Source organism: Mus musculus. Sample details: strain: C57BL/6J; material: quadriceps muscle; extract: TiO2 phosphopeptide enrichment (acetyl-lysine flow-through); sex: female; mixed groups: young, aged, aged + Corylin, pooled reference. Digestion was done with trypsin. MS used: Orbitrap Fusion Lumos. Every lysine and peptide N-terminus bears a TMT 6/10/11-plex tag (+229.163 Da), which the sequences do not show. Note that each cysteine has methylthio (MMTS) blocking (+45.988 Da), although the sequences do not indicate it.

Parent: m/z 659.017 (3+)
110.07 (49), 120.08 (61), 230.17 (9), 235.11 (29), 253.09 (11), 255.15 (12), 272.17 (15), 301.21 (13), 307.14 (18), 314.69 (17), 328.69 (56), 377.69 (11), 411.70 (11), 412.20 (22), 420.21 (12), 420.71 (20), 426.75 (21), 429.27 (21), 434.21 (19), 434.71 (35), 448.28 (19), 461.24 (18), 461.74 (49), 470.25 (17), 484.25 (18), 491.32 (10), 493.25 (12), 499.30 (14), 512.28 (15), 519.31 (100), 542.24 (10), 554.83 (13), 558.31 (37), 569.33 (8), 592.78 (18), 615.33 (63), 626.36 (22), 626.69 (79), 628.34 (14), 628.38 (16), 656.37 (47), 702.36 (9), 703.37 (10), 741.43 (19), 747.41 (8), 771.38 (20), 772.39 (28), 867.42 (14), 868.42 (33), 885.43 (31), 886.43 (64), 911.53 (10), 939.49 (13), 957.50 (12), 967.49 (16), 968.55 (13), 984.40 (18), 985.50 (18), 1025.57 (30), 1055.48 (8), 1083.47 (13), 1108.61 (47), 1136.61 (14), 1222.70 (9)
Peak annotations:
- 110.07: imm. H
- 120.08: imm. F
- 230.17: intact tag
- 255.15: y2-NH3
- 272.17: y2
- 301.21: b1
- 328.69: b4^2+
- 426.75: b6-H3PO4^2+
- 448.28: b2
- 491.32: a3
- 499.30: y4
- 512.28: b9-H3PO4^2+
- 519.31: b3
- 626.36: precursor-H3PO4^3+
- 628.34: y5
- 628.38: a4
- 656.37: b4
- 741.43: y6
- 911.53: y8
- 968.55: y9
- 1025.57: y10
- 1108.61: y11-H3PO4
Leading candidate: AFAHIT(ph)GGGLLENIPR
Est. probability: 99%
Share of listed intensity explained: 40%
Cleavages seen: 11 of 15
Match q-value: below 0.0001
Protein match: Trifunctional purine biosynthetic protein adenosine-3 (Gart, Q64737)
Position in protein: 677-692
Protein's organism: Mus musculus
Precursor neutral mass: 1974.029 Da
Residues whose order the peaks leave open: I5-T6, G9-L10, N13-I14, P15-R16